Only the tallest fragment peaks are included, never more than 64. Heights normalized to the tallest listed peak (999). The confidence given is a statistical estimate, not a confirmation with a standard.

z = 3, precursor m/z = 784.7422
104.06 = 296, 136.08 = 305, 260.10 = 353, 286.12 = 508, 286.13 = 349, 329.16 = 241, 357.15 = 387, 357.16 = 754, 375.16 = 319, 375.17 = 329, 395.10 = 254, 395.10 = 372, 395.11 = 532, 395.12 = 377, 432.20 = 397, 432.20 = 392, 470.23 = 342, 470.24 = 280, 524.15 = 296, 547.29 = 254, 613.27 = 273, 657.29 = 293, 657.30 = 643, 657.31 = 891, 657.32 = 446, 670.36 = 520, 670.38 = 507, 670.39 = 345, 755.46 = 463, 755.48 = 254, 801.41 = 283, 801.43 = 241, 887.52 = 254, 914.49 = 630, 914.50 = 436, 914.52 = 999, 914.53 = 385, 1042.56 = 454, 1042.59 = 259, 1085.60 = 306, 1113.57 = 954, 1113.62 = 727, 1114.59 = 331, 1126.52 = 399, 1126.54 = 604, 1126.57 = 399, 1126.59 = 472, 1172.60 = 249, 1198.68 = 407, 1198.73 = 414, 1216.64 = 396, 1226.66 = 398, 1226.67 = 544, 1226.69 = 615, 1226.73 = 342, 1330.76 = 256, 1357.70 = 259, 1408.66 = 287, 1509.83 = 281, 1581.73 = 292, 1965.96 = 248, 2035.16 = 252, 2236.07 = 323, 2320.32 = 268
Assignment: RMATPLLMQALPMGALPQGPMQ
Chance of being right: 90%
Modified residues: none
Chemical formula: C102H174N28O27S4
Error: +2.6 ppm
Matched intensity: 28%
Cleavages seen: 8 of 21
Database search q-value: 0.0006
Source protein: HLA class II histocompatibility antigen gamma chain (CD74, P04233)
Measured neutral mass: 2351.205 Da
Assignments:
- y2-H2O, 260.10
- y3-H2O, 357.16
- y3, 375.17
- y4, 432.20
- y6, 657.30
- b6, 670.36
- b8, 914.49
- b9, 1042.56
- a10, 1085.60
- b10, 1113.57
- b10 isotope, 1114.59
- y11, 1126.54
- a11, 1198.68
- b11, 1226.67

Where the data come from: The sample originates from Homo sapiens. Conditions of this sample: run type: fraction series; strain: IHW09023; material: HLA-homozygous B lymphoblastoid cells; medium: RPMI with 15% fetal bovine serum and sodium pyruvate; extract: HLA-DQ-bound peptides (SPVL3 antibody affinity eluate); fraction: RP-HPLC fraction 26. No protease digestion was performed before the peptides were measured. Acquisition was done on TripleTOF 5600.